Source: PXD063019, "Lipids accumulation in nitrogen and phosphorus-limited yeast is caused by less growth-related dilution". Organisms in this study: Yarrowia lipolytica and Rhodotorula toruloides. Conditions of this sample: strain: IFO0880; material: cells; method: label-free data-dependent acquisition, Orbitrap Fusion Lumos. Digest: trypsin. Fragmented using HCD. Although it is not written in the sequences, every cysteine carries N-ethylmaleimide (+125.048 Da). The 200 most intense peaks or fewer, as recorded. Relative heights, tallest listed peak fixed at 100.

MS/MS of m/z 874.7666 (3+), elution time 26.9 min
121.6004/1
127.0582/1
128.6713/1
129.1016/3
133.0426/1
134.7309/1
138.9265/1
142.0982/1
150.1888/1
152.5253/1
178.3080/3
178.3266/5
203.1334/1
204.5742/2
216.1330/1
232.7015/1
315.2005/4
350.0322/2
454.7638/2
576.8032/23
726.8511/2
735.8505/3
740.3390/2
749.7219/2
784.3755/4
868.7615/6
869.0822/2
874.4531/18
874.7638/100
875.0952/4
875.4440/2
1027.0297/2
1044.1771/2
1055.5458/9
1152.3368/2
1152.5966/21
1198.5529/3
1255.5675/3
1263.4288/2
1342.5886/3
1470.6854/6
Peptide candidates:
- SSSNHGGLGSSVGAGSKPPASASAAGGAPAK: 90%
PTMs: none | Elemental formula: C107H176N36O41 | Error: -0.5 ppm | Matched intensity: 79% | Cleavages seen: 8 of 30 | Observed mass: 2621.278 Da
Peak annotations:
874.7638	parent+++
576.8032	y14++
1152.5966	y14
1055.5458	y13
868.7615	parent-H2O+++
1470.6854	b17
875.0952	parent+++ 13C
315.2005	y3
784.3755	b18++
129.1016	y1-H2O
1198.5529	b14
735.8505	b17++
1255.5675	b15
1342.5886	b16
869.0822	parent-NH3+++
1027.0297	y25++
726.8511	b17-H2O++
740.3390	b8
216.1330	SK internal